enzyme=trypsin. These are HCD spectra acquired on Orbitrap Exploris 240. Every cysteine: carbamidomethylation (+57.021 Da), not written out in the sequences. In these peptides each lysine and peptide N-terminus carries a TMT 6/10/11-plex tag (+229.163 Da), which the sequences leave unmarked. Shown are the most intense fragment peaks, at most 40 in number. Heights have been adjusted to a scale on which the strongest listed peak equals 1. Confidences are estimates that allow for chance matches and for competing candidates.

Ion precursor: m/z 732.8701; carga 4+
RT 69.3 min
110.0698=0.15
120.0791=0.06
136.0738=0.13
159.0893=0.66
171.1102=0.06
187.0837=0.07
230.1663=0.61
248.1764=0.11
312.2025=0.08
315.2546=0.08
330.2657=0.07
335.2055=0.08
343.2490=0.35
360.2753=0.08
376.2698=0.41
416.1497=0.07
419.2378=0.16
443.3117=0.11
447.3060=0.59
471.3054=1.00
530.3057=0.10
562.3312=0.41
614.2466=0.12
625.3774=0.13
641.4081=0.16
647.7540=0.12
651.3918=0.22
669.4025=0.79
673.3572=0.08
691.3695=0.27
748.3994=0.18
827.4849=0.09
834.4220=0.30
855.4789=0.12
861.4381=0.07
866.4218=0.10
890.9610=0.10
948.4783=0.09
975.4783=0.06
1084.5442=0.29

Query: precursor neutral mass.
Computed: 2927.451 Da. Method: (m/z − 1.00728) × 4.

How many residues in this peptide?
It contains 19 residues.

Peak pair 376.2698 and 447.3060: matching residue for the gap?
The residue matching the gap of 71.0362 is alanine (A), residue mass 71.0371.

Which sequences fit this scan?
LQPTWNDLGDKYNSM(ox)EDAK [confident]

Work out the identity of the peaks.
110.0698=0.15 ?
120.0791=0.06 ?
136.0738=0.13 Y immonium
159.0893=0.66 W immonium
171.1102=0.06 internal LG
187.0837=0.07 ?
230.1663=0.61 cleaved tag
248.1764=0.11 ?
312.2025=0.08 ?
315.2546=0.08 a1
330.2657=0.07 ?
335.2055=0.08 ?
343.2490=0.35 b1
360.2753=0.08 ?
376.2698=0.41 y1
416.1497=0.07 internal WND
419.2378=0.16 ?
443.3117=0.11 a2
447.3060=0.59 y2
471.3054=1.00 b2
530.3057=0.10 internal GDK
562.3312=0.41 y3
614.2466=0.12 internal PTWND
625.3774=0.13 ?
641.4081=0.16 a4
647.7540=0.12 ?
651.3918=0.22 b4-H2O
669.4025=0.79 b4
673.3572=0.08 y4-H2O
691.3695=0.27 y4
748.3994=0.18 ?
827.4849=0.09 a5
834.4220=0.30 y11-CH4SO 2+
855.4789=0.12 b5
861.4381=0.07 y6-CH4SO
866.4218=0.10 y11 2+
890.9610=0.10 ?
948.4783=0.09 ?
975.4783=0.06 y7-CH4SO
1084.5442=0.29 b7

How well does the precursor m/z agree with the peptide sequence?
Calc. m/z 732.8809, error -14.7 ppm.

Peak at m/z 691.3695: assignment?
The ion at m/z 691.3695 is y4, corresponding to the last 4 residues (EDAK), charge 1+.

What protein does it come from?
Thioredoxin domain-containing protein 5 (Txndc5, Q91W90), residues 81 to 99.

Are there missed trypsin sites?
Count: 1. Location: after K11.